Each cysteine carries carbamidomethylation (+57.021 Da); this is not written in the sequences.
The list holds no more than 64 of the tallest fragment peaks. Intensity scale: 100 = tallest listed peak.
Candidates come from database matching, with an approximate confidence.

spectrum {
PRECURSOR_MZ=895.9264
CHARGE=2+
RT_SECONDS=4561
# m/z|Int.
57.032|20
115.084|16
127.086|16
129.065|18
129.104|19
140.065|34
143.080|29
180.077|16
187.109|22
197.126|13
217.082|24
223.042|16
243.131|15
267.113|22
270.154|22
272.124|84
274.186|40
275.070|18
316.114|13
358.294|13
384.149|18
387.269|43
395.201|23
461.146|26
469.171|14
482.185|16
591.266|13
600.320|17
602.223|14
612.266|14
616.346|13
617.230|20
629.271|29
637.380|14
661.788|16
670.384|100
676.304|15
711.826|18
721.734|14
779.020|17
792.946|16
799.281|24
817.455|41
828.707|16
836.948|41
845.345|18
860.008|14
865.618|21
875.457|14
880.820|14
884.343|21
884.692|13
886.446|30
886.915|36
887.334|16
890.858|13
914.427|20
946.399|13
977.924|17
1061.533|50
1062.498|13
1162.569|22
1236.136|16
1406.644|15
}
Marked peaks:
| m/z | ion |
|---|---|
| 274.186 | y2 |
| 387.269 | y3 |
| 670.384 | y6 |
| 817.455 | y7 |
| 1061.533 | y9 |
| 1162.569 | y10 |
| 1406.644 | y12 |
| 143.080 | b2 |
| 272.124 | b3 |
| 629.271 | b6 |
| 845.345 | b8 |
| 115.084 | a2 |
| 886.915 | prec-H2O²⁺ |
| 461.146 | internal-DETD |
First choice: AAEIDETDEFPADLVR
Assignment confidence: 0.99
PTMs: none
Elemental formula: C77H119N19O30
Monoisotopic mass: 1789.8370 Da
Precursor mass error: +0.7 ppm
Backbone bonds with an ion: 10 of 15
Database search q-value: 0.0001
Species: Haloferax mediterranei
Measured neutral mass: 1789.838 Da
Order not fixed by the main ion series: D5-E6, P11-D13, V15-R16

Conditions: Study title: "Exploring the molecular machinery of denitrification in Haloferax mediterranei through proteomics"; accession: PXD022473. The specimen is from Haloferax mediterranei ATCC 33500. Recorded for this sample: strain: R-4 (ATCC 33500); material: membrane fraction (detergent micelles); genotype: wild type; treatment: anaerobic with 50 mM nitrate (denitrifying); time: 6 days anaerobic incubation; medium: 20% salt water with 0.5% yeast extract; extract: Triton X-100 solubilised membrane proteins; method: reversed-phase peptide LC, positive ESI QTOF, Auto MS/MS. enzyme=trypsin. The technique used to fragment the peptides was CID.